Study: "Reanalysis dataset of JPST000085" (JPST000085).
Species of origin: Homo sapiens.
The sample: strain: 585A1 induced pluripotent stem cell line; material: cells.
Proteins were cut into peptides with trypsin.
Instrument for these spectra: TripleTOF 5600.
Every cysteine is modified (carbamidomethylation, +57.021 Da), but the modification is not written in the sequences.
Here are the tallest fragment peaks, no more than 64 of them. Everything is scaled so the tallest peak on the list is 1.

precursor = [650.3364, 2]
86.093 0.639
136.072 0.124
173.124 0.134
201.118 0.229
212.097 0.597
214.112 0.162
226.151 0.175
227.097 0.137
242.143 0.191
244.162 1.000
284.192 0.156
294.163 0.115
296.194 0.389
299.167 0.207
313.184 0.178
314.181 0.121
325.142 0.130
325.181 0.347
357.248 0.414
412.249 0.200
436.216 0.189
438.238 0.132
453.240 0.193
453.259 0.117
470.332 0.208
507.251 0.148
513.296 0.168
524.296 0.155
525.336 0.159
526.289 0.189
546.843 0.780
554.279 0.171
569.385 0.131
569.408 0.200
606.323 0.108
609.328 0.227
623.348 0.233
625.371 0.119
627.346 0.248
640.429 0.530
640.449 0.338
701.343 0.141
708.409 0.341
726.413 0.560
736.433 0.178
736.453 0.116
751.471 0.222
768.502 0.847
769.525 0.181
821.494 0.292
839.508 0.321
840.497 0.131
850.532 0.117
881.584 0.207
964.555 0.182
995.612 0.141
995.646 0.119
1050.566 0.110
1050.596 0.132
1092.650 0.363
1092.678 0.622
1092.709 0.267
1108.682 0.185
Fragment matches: 244.162 [y2] | 357.248 [y3] | 470.332 [y4] | 840.497 [y7] | 412.249 [y7-NH3²⁺]
Sequence: CGLECPLILPK, 90%
Mods: only the fixed ones; Chemical formula: C57H98N14O16S2; Calculated mass: 1298.6727 Da; Precursor error: -11.1 ppm; Intensity explained: 12%; Cleavages seen: 4 of 10; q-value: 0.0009; Measured neutral mass: 1298.658 Da; Residues whose order the peaks leave open: C1-E4, C5-L7, P10-K11